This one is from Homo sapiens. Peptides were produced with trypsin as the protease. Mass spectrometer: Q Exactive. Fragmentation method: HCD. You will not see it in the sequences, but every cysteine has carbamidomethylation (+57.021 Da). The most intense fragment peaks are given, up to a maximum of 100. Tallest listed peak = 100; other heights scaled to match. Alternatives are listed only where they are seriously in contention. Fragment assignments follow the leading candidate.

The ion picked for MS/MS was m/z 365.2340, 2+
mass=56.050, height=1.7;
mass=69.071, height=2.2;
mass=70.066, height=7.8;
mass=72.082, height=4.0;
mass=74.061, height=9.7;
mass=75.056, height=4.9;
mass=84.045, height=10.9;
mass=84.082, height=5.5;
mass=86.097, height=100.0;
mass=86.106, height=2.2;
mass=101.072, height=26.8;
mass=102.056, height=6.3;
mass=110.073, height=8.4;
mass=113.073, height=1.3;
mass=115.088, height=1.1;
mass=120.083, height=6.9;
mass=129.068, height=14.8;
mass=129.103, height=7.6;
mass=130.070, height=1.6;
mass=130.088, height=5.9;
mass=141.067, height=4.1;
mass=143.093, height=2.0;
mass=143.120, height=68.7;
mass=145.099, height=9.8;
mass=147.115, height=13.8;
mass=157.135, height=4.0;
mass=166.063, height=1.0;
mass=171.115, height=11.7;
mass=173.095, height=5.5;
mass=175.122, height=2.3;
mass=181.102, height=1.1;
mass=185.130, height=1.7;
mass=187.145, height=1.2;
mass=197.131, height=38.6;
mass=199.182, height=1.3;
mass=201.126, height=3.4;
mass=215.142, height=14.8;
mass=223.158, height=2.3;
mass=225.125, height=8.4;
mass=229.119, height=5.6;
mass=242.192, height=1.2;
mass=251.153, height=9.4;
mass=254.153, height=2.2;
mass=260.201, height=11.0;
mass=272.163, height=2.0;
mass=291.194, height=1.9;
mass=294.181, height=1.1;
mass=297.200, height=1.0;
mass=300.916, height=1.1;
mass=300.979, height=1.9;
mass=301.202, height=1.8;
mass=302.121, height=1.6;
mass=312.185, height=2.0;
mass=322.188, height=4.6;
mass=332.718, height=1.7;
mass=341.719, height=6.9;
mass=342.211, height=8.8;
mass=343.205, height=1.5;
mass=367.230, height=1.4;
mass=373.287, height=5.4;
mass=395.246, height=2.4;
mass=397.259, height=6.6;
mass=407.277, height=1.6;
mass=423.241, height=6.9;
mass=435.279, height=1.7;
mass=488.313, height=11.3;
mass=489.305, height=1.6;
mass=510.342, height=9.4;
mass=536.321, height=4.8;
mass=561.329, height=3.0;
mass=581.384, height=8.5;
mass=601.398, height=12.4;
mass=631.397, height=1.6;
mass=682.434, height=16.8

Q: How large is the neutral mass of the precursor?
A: It comes to 728.453 Da, via (m/z − 1.00728) × 2.

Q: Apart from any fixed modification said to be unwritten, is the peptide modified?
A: Nope.

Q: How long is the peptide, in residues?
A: The peptide is 7 residues long.

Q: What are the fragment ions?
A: 147.115 is y1, 260.201 is y2, 373.287 is y3, 488.313 is y4, 601.398 is y5, 301.202 is y5 2+, 129.068 is b2, 129.103 is y1-H2O, 130.088 is y1-NH3, 101.072 is a2, 84.082 is immonium K-NH3, 86.097 is immonium L/I, 130.070 is b2 13C

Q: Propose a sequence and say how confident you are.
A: GALDLLK
Chance of being right: 98%

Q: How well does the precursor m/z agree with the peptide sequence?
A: Since the calculated m/z is 365.2289, the error works out to +14.0 ppm.